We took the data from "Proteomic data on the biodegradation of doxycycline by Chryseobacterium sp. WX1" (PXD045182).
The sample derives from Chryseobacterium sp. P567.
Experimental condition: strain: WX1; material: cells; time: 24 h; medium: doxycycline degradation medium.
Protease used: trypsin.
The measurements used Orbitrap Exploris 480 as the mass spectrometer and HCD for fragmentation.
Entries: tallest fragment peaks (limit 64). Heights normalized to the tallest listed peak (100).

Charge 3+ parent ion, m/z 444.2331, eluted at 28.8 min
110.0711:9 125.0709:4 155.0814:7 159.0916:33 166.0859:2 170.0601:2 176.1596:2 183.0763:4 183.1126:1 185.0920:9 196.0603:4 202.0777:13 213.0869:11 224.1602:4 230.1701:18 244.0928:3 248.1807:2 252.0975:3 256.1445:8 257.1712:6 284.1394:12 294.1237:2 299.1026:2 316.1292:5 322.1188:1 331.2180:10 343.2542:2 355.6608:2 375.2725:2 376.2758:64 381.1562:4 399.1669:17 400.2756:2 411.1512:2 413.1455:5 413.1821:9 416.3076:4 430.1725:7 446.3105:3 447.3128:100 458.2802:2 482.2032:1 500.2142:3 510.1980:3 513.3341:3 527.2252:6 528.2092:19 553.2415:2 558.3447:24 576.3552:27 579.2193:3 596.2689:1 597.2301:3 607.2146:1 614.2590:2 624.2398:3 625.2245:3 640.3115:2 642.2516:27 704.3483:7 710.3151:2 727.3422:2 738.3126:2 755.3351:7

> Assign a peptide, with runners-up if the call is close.
DPWENIEAK[+229.1629]
Confidence: 99%

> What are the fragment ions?
- 376.28: y1 +K[+229.1629]
- 447.31: y2 +A
- 224.16: y2++
- 576.36: y3 +E
- 213.09: b2 +DP
- 399.17: b3 +W
- 528.21: b4 +E
- 642.25: b5 +N
- 755.34: b6 +I
- 558.34: y3-H2O
- 381.16: b3-H2O
- 510.20: b4-H2O
- 624.24: b5-H2O
- 625.22: b5-NH3
- 738.31: b6-NH3
- 185.09: a2
- 500.21: a4
- 614.26: a5
- 727.34: a6
- 244.09: int EN
- 256.14: int PW-CO
- 284.14: int PW
- 316.13: int WE
- 413.18: int PWE
- 430.17: int WEN
- 527.23: int PWEN
- 640.31: int PWENI
- 159.09: immonium W
- 230.17: tag ion

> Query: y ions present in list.
y1, y2 and y3.